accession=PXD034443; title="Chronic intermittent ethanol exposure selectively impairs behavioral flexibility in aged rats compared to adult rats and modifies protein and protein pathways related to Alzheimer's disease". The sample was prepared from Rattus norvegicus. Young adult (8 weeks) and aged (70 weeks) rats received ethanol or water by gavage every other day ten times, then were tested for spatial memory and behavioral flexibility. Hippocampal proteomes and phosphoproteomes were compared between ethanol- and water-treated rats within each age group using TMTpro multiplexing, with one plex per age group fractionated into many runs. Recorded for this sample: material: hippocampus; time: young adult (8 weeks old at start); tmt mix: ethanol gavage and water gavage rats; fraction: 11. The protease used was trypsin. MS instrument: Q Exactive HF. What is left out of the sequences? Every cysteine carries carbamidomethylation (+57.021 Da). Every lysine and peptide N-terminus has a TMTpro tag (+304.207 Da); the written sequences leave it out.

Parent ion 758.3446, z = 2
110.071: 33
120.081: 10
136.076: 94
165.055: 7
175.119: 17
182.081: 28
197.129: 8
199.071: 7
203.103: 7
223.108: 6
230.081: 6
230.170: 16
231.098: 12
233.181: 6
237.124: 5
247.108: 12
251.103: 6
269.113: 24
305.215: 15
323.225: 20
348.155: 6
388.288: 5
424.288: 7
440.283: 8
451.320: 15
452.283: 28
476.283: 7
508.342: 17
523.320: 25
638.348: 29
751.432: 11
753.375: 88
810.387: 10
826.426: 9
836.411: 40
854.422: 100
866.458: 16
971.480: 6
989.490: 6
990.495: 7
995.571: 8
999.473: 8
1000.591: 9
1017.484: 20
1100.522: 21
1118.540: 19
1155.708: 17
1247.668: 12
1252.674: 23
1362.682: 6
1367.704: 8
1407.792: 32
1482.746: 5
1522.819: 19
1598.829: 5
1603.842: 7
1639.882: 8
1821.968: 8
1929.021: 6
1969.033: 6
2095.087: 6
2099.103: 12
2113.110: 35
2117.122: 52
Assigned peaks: [(854.422, "b5+"), (136.076, "imm. Y"), (753.375, "b4+"), (836.411, "b5-H2O+"), (638.348, "b3+"), (452.283, "b1+"), (182.081, "y1+"), (523.320, "b2+"), (269.113, "y2+"), (1100.522, "b7-H2O+"), (1017.484, "b6+"), (1118.540, "b7+"), (305.215, "cleaved tag"), (231.098, "int(TE)"), (120.081, "imm. F"), (826.426, "a5+"), (999.473, "b6-H2O+"), (203.103, "int(TE-CO)"), (424.288, "a1+"), (990.495, "a6+ 13C"), (251.103, "y2-H2O+"), (989.490, "a6+")]
Possible peptides:
  FADDTYTESY (confident, 99%)
Chemical formula: C62[13C]7H95N11[15N]2O25
Calculated mass: 1514.6738 Da
Error: +0.6 ppm
Matched intensity: 53%
Bonds covered: 9 of 9
Precursor neutral mass: 1514.675 Da